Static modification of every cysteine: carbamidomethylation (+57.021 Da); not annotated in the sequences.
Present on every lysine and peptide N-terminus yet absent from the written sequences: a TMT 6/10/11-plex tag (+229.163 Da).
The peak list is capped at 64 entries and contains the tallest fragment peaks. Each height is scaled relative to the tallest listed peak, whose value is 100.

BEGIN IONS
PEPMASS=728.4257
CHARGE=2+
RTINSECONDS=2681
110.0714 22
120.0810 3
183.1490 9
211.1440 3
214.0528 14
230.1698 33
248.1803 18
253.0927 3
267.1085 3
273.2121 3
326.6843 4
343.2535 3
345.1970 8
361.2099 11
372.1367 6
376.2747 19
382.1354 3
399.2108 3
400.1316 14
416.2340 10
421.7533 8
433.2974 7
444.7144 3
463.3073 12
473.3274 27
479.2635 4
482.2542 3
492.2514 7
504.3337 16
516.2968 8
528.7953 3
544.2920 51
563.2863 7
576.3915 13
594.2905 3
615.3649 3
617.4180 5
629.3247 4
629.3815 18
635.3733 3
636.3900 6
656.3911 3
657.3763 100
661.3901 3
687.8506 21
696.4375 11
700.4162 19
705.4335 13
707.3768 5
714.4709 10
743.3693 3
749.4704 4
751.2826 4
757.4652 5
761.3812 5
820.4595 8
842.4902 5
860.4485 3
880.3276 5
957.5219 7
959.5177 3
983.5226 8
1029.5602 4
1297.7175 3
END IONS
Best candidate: GCFILYPK
Conf.: strong
Close rivals: none close
Formula: C64[13C]8H112N12[15N]2O15S; Monoisotopic mass: 1454.8361 Da; Error: +0.5 ppm; Matched intensity: 18%; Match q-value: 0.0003; Neutral mass: 1454.837 Da
Marked peaks: 120.0810 Imm-F, 230.1698 whole tag, 376.2747 y1+, 473.3274 y2+, 594.2905 b3+, 636.3900 y3+, 707.3768 b4+, 749.4704 y4+, 820.4595 b5+, 983.5226 b6+

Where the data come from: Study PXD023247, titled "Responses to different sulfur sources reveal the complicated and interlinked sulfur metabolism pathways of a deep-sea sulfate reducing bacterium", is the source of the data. Sampled organism(s): Oceanidesulfovibrio marinus. Conditions of this sample: run type: fraction series; strain: CS1; material: cells. Protein digestion was performed with trypsin. Instrument and fragmentation method: Q Exactive Plus, HCD.